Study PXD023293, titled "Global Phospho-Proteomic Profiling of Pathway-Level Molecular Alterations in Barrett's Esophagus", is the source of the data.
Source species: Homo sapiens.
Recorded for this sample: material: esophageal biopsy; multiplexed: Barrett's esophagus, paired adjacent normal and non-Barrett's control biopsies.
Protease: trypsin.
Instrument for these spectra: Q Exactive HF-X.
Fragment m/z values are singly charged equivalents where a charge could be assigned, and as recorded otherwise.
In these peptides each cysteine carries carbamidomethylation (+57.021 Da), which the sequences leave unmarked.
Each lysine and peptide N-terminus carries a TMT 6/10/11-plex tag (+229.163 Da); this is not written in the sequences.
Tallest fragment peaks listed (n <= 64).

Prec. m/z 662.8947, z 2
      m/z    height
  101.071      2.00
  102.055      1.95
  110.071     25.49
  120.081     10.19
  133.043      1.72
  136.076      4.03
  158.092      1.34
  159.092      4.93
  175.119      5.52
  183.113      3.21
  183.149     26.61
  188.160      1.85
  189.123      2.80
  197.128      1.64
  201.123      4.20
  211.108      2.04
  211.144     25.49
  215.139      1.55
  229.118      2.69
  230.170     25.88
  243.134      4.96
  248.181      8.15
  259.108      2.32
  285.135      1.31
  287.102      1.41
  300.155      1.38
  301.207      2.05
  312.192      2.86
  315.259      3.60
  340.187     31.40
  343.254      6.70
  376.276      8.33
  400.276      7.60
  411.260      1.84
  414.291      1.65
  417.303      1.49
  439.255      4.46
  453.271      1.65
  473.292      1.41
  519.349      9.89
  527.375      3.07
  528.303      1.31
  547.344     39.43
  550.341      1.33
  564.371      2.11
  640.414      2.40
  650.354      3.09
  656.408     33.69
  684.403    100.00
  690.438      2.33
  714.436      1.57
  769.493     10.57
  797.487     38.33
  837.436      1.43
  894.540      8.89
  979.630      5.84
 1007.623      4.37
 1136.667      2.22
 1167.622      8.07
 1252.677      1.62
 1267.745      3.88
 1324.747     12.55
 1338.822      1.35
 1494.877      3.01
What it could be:
  LGFHLPLEVA (confidence 99%)
Modifications: only the fixed ones
Intensity explained: 81%
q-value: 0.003
Protein: Plectin (PLEC, Q15149)
Location: 3951-3960
Protein's organism: Homo sapiens
Neutral mass: 1323.775 Da
Peptide ends: one end was not made by the enzyme
Annotated peaks: b4 at 684.403, b3 at 547.344, b5 at 797.487, a4 at 656.408, PLE internal at 340.187, LP-28 internal at 183.149, intact tag at 230.170, immonium H at 110.071, LP internal at 211.144, a5 at 769.493, immonium F at 120.081, a3 at 519.349, b6 at 894.540, b2 at 400.276, b1 at 343.254, a7 at 979.630, LE internal at 243.134, PLEV internal at 439.255, b7 at 1007.623, EV-28 internal at 201.123, a1 at 315.259, y2 at 189.123, EV internal at 229.118, b8 at 1136.667, EV-18 internal at 211.108, immonium E at 102.055, LPLE internal at 453.271, LE-28 internal at 215.139, y3-18 at 300.155, FH internal at 285.135, y5 at 528.303